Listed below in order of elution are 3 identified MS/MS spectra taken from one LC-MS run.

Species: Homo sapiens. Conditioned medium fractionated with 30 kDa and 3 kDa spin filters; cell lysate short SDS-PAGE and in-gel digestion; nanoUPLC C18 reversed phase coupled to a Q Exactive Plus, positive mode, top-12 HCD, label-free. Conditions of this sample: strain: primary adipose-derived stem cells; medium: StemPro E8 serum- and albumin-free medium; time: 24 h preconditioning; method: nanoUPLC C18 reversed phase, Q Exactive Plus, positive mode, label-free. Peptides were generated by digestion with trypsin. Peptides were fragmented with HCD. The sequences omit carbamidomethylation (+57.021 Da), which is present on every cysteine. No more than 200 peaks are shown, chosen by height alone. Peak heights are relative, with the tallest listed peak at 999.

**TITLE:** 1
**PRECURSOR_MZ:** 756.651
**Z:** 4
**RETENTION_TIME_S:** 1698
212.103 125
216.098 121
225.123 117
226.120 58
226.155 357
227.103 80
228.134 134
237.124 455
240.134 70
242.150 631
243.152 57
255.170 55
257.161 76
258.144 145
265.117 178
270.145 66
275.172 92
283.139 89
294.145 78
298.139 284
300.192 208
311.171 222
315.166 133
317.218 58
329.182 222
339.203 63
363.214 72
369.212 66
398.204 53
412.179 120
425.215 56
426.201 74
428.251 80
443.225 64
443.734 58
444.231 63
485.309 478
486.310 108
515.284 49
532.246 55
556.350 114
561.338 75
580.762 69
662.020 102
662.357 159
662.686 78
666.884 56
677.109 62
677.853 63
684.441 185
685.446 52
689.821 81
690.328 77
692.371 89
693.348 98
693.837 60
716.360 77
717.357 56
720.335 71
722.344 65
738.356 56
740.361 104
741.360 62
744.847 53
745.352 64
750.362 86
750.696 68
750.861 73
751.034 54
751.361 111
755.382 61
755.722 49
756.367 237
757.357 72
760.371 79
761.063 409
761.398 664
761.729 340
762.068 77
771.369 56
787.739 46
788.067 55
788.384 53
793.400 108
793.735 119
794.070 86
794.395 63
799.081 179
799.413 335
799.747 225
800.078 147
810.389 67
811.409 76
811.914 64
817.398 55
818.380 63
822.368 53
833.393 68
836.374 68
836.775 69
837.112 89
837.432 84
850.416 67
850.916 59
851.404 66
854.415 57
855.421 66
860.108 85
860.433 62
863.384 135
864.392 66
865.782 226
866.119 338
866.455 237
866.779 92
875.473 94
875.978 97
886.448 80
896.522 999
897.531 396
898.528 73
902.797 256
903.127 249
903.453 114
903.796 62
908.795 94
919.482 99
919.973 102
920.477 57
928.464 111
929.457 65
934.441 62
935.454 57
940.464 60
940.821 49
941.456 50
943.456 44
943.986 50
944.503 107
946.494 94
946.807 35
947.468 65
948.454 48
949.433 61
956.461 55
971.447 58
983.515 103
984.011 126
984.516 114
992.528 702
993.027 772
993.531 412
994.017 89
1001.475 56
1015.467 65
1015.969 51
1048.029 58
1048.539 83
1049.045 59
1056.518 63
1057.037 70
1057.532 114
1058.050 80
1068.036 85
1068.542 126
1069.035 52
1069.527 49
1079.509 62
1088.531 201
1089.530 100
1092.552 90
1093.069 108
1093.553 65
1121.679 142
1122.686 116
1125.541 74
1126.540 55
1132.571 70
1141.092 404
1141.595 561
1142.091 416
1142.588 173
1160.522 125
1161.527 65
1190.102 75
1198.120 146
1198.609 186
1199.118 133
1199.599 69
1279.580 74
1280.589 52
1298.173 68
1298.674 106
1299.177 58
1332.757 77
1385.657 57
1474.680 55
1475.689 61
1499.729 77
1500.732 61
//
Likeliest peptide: SVLQSINPAEPHKECPNPKPDKAPLQK picked at isotope +1
How sure: 90%
Assignments:
| m/z | ion |
|---|---|
| 257.161 | y2-H2O |
| 258.144 | y2-NH3 |
| 275.172 | y2 |
| 283.139 | internal NPA |
| 298.139 | internal PAE |
| 300.192 | b3 |
| 311.171 | internal LQS-H2O |
| 315.166 | internal SIN |
| 329.182 | internal LQS |
| 339.203 | internal PLQ |
| 363.214 | internal PHK |
| 428.251 | b4 |
| 443.225 | internal QSIN |
| 485.309 | y4 |
| 486.310 | y4 13C |
| 515.284 | b5 |
| 556.350 | y5 |
| 561.338 | y10++ |
| 662.020 | y17+++ |
| 662.357 | y17+++ 13C |
| 662.686 | y17+++ 13C2 |
| 666.884 | y12++ |
| 684.441 | y6 |
| 685.446 | y6 13C |
| 692.371 | b13-H2O++ |
| 761.063 | y20+++ |
| 761.398 | y20+++ 13C |
| 761.729 | y20+++ 13C2 |
| 762.068 | y20+++ 13C3 |
| 799.081 | y21+++ |
| 799.413 | y21+++ 13C |
| 799.747 | y21+++ 13C2 |
| 800.078 | y21+++ 13C3 |
| 836.775 | y22+++ |
| 837.112 | y22+++ 13C |
| 865.782 | y23+++ |
| 866.119 | y23+++ 13C |
| 866.455 | y23+++ 13C2 |
| 875.473 | y15++ |
| 875.978 | y15++ 13C |
| 896.522 | y8 |
| 897.531 | y8 13C |
| 898.528 | y8 13C2 |
| 983.515 | y17-H2O++ |
| 984.011 | y17-H2O++ 13C |
| 984.516 | y17-H2O++ 13C2 |
| 992.528 | y17++ |
| 993.027 | y17++ 13C |
| 993.531 | y17++ 13C2 |
| 1048.539 | y18-NH3++ |
| 1049.045 | y18-NH3++ 13C |
| 1057.037 | y18++ |
| 1057.532 | y18++ 13C |
| 1121.679 | y10 |
| 1122.686 | y10 13C |
| 1132.571 | y20-NH3++ |
| 1141.092 | y20++ |
| 1141.595 | y20++ 13C |
| 1142.091 | y20++ 13C2 |
| 1142.588 | y20++ 13C3 |
| 1198.120 | y21++ |
| 1298.173 | y23++ |
| 1298.674 | y23++ 13C |
| 1299.177 | y23++ 13C2 |
| 1332.757 | y12 |

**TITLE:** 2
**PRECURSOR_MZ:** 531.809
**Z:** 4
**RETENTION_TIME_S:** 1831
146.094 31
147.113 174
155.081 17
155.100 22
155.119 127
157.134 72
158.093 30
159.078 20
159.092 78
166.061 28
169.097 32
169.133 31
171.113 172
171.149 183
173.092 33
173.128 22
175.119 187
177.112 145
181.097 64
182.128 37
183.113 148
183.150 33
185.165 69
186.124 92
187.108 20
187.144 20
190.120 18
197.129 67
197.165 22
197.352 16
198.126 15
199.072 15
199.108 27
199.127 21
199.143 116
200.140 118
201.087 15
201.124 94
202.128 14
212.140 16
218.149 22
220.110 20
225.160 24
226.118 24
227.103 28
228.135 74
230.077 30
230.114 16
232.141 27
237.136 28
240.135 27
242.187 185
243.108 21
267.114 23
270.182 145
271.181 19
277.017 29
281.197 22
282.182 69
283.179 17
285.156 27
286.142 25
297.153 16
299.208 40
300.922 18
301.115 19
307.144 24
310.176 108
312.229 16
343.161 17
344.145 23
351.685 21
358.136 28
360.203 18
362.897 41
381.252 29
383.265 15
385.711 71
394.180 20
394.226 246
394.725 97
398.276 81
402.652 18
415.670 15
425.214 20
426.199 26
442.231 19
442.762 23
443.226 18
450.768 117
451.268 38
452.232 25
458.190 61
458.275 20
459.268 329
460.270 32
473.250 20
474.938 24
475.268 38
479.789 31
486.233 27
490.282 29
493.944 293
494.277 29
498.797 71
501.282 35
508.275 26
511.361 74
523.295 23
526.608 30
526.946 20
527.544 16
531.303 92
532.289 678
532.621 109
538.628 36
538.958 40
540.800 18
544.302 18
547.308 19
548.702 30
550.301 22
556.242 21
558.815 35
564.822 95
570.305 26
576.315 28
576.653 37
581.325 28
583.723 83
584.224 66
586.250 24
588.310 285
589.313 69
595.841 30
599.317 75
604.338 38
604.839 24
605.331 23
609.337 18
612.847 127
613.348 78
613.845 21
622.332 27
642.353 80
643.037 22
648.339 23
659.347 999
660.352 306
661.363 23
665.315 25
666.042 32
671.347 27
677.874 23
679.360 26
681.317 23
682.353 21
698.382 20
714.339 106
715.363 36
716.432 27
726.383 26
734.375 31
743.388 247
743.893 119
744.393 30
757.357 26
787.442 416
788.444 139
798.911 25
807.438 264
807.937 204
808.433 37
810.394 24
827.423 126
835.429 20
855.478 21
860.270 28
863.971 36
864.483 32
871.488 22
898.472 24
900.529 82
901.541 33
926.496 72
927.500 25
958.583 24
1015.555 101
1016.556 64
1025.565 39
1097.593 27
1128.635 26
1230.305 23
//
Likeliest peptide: KAVVLKGANDLDIKAEGNIR
How sure: 99%
Assignments:
| m/z | ion |
|---|---|
| 158.093 | y1-NH3 |
| 171.113 | internal AV |
| 171.149 | internal VV-CO |
| 173.092 | internal AE-CO |
| 175.119 | y1 |
| 182.128 | b2-H2O |
| 183.113 | b2-NH3 |
| 186.124 | internal KG |
| 199.143 | internal VV |
| 200.140 | b2 |
| 201.087 | internal AE |
| 228.135 | internal NI |
| 230.077 | internal ND |
| 242.187 | internal LK |
| 243.108 | internal GAN |
| 270.182 | internal AVV |
| 271.181 | y2-NH3 |
| 281.197 | b3-H2O |
| 282.182 | b3-NH3 |
| 285.156 | internal GNI |
| 286.142 | y5-NH3++ |
| 299.208 | b3 |
| 301.115 | internal AND |
| 312.229 | internal VVL |
| 343.161 | internal NDL |
| 344.145 | internal DLD |
| 358.136 | internal GAND |
| 381.252 | b4-NH3 |
| 383.265 | internal AVVL |
| 385.711 | y7-NH3++ |
| 394.226 | y7++ |
| 394.725 | y7++ 13C |
| 398.276 | b4 |
| 450.768 | y8++ |
| 451.268 | y8++ 13C |
| 458.190 | internal NDLD |
| 459.268 | y4 |
| 460.270 | y4 13C |
| 490.282 | b10-NH3++ |
| 498.797 | b10++ |
| 508.275 | y9++ |
| 511.361 | b5 |
| 538.628 | y15+++ |
| 538.958 | y15+++ 13C |
| 564.822 | y10++ |
| 570.305 | y5-H2O |
| 576.315 | y16+++ |
| 576.653 | y16+++ 13C |
| 588.310 | y5 |
| 589.313 | y5 13C |
| 604.338 | b12-NH3++ |
| 604.839 | b12-NH3++ 13C |
| 609.337 | y17+++ |
| 612.847 | b12++ |
| 613.348 | b12++ 13C |
| 613.845 | b12++ 13C2 |
| 622.332 | y11++ |
| 659.347 | y6 |
| 660.352 | y6 13C |
| 666.042 | y19+++ |
| 679.360 | y12++ |
| 734.375 | y14-H2O++ |
| 743.388 | y14++ |
| 743.893 | y14++ 13C |
| 744.393 | y14++ 13C2 |
| 787.442 | y7 |
| 788.444 | y7 13C |
| 807.438 | y15++ |
| 807.937 | y15++ 13C |
| 808.433 | y15++ 13C2 |
| 863.971 | y16++ |
| 900.529 | y8 |
| 1015.555 | y9 |
| 1016.556 | y9 13C |
| 1128.635 | y10 |

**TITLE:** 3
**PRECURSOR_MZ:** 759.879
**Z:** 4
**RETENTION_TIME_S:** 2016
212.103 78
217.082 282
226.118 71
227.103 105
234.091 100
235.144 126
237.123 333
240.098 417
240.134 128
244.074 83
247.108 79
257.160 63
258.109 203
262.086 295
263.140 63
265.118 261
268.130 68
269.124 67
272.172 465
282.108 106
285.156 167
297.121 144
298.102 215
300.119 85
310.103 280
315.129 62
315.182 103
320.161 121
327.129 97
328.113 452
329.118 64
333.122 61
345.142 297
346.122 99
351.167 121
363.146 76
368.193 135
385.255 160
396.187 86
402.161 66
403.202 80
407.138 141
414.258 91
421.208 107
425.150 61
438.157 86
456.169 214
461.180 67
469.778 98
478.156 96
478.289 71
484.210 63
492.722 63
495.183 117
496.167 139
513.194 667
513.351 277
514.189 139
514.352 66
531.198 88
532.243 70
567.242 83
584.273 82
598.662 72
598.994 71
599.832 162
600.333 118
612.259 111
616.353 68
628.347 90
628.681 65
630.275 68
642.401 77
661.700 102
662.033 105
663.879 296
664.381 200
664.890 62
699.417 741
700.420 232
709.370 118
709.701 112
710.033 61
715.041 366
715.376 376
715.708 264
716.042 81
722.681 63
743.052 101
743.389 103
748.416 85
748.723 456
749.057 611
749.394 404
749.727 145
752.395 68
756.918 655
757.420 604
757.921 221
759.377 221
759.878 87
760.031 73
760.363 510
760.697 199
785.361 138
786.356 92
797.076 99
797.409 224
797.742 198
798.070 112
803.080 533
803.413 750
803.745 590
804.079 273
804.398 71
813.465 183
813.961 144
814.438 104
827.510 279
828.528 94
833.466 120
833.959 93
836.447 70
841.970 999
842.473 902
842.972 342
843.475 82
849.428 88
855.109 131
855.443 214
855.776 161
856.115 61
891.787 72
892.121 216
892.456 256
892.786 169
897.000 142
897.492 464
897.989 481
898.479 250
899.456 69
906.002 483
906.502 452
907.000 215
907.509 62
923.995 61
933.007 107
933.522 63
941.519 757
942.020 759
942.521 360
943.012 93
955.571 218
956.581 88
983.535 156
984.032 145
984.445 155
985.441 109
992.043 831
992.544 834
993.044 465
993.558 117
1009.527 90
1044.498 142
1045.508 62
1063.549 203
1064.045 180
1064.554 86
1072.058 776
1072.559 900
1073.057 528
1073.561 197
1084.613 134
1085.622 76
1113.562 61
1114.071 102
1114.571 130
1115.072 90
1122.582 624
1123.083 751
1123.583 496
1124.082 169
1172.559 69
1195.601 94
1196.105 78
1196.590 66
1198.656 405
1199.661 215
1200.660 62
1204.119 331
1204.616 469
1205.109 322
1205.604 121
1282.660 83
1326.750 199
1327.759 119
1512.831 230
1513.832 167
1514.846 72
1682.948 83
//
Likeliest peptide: ESEQGVYTCTAQGIWKNEQKGEKIPR
How sure: 99%
Assignments:
| m/z | ion |
|---|---|
| 217.082 | b2 |
| 234.091 | internal TC-CO |
| 235.144 | internal VY-CO |
| 237.123 | internal YT-CO |
| 240.098 | internal EQ-H2O |
| 244.074 | internal TC-H2O |
| 247.108 | internal YT-H2O |
| 257.160 | internal QK |
| 258.109 | internal EQ |
| 262.086 | internal TC |
| 263.140 | internal VY |
| 265.118 | internal YT |
| 272.172 | y2 |
| 285.156 | internal QGV |
| 297.121 | internal EQG-H2O |
| 315.129 | internal EQG |
| 315.182 | internal WK |
| 320.161 | internal GVY |
| 327.129 | internal SEQ-H2O |
| 328.113 | b3-H2O |
| 329.118 | b3-H2O 13C |
| 333.122 | internal CTA |
| 345.142 | internal SEQ |
| 346.122 | b3 |
| 385.255 | y3 |
| 402.161 | internal SEQG |
| 407.138 | internal YTC-H2O |
| 414.258 | y7++ |
| 421.208 | internal GVYT |
| 425.150 | internal YTC |
| 456.169 | b4-H2O |
| 461.180 | internal CTAQ |
| 469.778 | y8-NH3++ |
| 478.289 | y8++ |
| 513.194 | b5-H2O |
| 513.351 | y4 |
| 514.352 | y4 13C |
| 599.832 | y10++ |
| 600.333 | y10++ 13C |
| 612.259 | b6-H2O |
| 630.275 | b6 |
| 661.700 | y17+++ |
| 662.033 | y17+++ 13C |
| 663.879 | y11++ |
| 664.381 | y11++ 13C |
| 699.417 | y6 |
| 700.420 | y6 13C |
| 715.041 | y18+++ |
| 715.376 | y18+++ 13C |
| 715.708 | y18+++ 13C2 |
| 716.042 | y18+++ 13C3 |
| 748.723 | y19+++ |
| 749.057 | y19+++ 13C |
| 749.394 | y19+++ 13C2 |
| 749.727 | y19+++ 13C3 |
| 756.918 | y12++ |
| 757.420 | y12++ 13C |
| 757.921 | y12++ 13C2 |
| 759.878 | precursor++++ |
| 803.080 | y20+++ |
| 803.413 | y20+++ 13C |
| 803.745 | y20+++ 13C2 |
| 804.079 | y20+++ 13C3 |
| 813.465 | y13++ |
| 813.961 | y13++ 13C |
| 827.510 | y7 |
| 833.466 | y14-NH3++ |
| 841.970 | y14++ |
| 842.473 | y14++ 13C |
| 842.972 | y14++ 13C2 |
| 843.475 | y14++ 13C3 |
| 855.109 | y22+++ |
| 855.443 | y22+++ 13C |
| 855.776 | y22+++ 13C2 |
| 856.115 | y22+++ 13C3 |
| 897.000 | y15-H2O++ |
| 897.492 | y15-NH3++ |
| 897.989 | y15-NH3++ 13C |
| 906.002 | y15++ |
| 906.502 | y15++ 13C |
| 907.000 | y15++ 13C2 |
| 907.509 | y15++ 13C3 |
| 933.007 | y16-NH3++ |
| 941.519 | y16++ |
| 942.020 | y16++ 13C |
| 942.521 | y16++ 13C2 |
| 955.571 | y8 |
| 956.581 | y8 13C |
| 983.535 | y17-NH3++ |
| 984.032 | y17-NH3++ 13C |
| 992.043 | y17++ |
| 992.544 | y17++ 13C |
| 993.044 | y17++ 13C2 |
| 1063.549 | y18-NH3++ |
| 1064.045 | y18-NH3++ 13C |
| 1064.554 | y18-NH3++ 13C2 |
| 1072.058 | y18++ |
| 1072.559 | y18++ 13C |
| 1073.057 | y18++ 13C2 |
| 1073.561 | y18++ 13C3 |
| 1084.613 | y9 |
| 1085.622 | y9 13C |
| 1114.071 | y19-NH3++ |
| 1114.571 | y19-NH3++ 13C |
| 1115.072 | y19-NH3++ 13C2 |
| 1122.582 | y19++ |
| 1123.083 | y19++ 13C |
| 1123.583 | y19++ 13C2 |
| 1124.082 | y19++ 13C3 |
| 1195.601 | y20-NH3++ |
| 1196.105 | y20-NH3++ 13C |
| 1198.656 | y10 |
| 1199.661 | y10 13C |
| 1200.660 | y10 13C2 |
| 1204.119 | y20++ |
| 1204.616 | y20++ 13C |
| 1205.109 | y20++ 13C2 |
| 1205.604 | y20++ 13C3 |
| 1326.750 | y11 |
| 1327.759 | y11 13C |
| 1512.831 | y12 |
| 1513.832 | y12 13C |
| 1514.846 | y12 13C2 |
| 1682.948 | y14 |